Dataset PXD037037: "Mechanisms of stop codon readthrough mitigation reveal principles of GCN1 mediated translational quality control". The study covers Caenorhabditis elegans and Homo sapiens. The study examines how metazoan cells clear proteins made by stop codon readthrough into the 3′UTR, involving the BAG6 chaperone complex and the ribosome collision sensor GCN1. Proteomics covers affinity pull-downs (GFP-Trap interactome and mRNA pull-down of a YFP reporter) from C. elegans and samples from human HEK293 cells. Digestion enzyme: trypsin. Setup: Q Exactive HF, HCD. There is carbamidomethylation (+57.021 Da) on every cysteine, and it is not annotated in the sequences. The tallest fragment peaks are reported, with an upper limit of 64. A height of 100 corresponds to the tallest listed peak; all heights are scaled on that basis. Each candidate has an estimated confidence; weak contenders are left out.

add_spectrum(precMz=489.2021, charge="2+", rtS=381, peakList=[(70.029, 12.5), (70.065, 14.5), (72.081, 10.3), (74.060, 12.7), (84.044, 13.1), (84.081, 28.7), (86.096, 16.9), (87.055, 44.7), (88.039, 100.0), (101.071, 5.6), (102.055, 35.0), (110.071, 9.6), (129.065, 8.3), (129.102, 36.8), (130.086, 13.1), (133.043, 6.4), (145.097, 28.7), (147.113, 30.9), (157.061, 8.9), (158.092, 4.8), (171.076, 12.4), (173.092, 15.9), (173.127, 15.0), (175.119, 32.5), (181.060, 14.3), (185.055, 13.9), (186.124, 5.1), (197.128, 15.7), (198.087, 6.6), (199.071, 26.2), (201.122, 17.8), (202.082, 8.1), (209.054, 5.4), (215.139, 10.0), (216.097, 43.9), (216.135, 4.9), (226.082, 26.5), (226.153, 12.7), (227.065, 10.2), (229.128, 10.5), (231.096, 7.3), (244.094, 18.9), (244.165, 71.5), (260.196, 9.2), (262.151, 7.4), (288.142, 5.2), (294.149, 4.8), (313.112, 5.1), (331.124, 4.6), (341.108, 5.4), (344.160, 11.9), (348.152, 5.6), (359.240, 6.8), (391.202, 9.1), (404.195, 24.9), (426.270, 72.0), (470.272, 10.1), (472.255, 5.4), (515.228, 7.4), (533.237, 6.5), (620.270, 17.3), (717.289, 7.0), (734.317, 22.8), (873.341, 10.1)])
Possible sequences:
1. NENSECPK (confidence 99%)
Modified residues: only the fixed ones; Elemental formula: C37H60N12O17S; Precursor mass error: -2.4 ppm; Share of listed intensity explained: 46%; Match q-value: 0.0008; Protein match: RNA-binding protein 28 (RBM28, Q9NW13); Location: 92-99; Species: Homo sapiens; Precursor neutral mass: 976.390 Da
Peaks accounted for:
m/z 147.11: y1
m/z 244.17: y2
m/z 404.20: y3
m/z 533.24: y4
m/z 620.27: y5
m/z 734.32: y6
m/z 244.09: b2
m/z 129.10: y1-H2O
m/z 130.09: y1-NH3
m/z 226.15: y2-H2O
m/z 515.23: y4-H2O
m/z 717.29: y6-NH3
m/z 226.08: b2-H2O
m/z 227.07: b2-NH3
m/z 341.11: b3-NH3
m/z 87.06: a1
m/z 216.10: a2
m/z 313.11: internal ENS-H2O
m/z 331.12: internal ENS
m/z 70.07: P immonium
m/z 84.04: E-H2O immonium
m/z 84.08: K-NH3 immonium
m/z 102.06: E immonium
m/z 133.04: C(cam) immonium